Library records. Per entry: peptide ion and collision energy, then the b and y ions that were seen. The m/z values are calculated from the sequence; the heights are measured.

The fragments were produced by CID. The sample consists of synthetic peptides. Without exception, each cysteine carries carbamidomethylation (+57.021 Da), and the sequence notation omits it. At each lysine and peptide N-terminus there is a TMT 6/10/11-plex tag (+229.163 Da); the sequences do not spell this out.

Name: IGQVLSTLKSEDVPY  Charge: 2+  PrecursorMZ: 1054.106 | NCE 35
[528.334] 30 (b3)
[627.403] 30 (b4)
[699.958] 30 (b9^2)
[740.487] 30 (b5)
[743.474] 10 (b10^2)
[807.995] 40 (b11^2)
[827.519] 10 (b6)
[865.509] 1000 (b12^2)
[915.043] 540 (b13^2)
[963.569] 20 (b14^2)
[1367.726] 20 (y10)
[1480.810] 10 (y11)

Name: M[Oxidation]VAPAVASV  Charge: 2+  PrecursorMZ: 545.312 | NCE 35
[205.118] 364 (y2)
[276.155] 364 (y3)
[375.224] 227 (y4)
[476.274] 136 (b2)
[614.351] 45 (y7)
[715.401] 364 (b5)
[814.469] 1000 (b6)
[885.507] 954 (b7)

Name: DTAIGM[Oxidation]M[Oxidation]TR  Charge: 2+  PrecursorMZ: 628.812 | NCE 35
[276.167] 102 (y2)
[285.622] 11 (y4^2)
[314.133] 11 (y5^2)
[345.197] 1000 (b1)
[406.194] 57 (y7^2)
[423.202] 68 (y3)
[446.245] 273 (b2)
[456.717] 11 (y8^2)
[517.282] 875 (b3)
[570.237] 80 (y4)
[630.366] 523 (b4)
[687.387] 295 (b5)
[740.343] 193 (y6)
[811.380] 205 (y7)
[834.423] 330 (b6)
[912.428] 614 (y8)
[981.458] 114 (b7)
[1082.506] 205 (b8)

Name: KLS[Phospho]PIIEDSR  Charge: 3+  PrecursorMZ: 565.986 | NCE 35
[262.151] 430 (y2)
[294.218] 20 (b1^2)
[350.760] 30 (b2^2)
[377.178] 10 (y3)
[434.259] 40 (b3^2)
[506.221] 10 (y4)
[539.327] 210 (b5^2)
[595.869] 40 (b6^2)
[619.305] 20 (y5)
[660.391] 50 (b7^2)
[717.904] 1000 (b8^2)
[829.441] 250 (y7)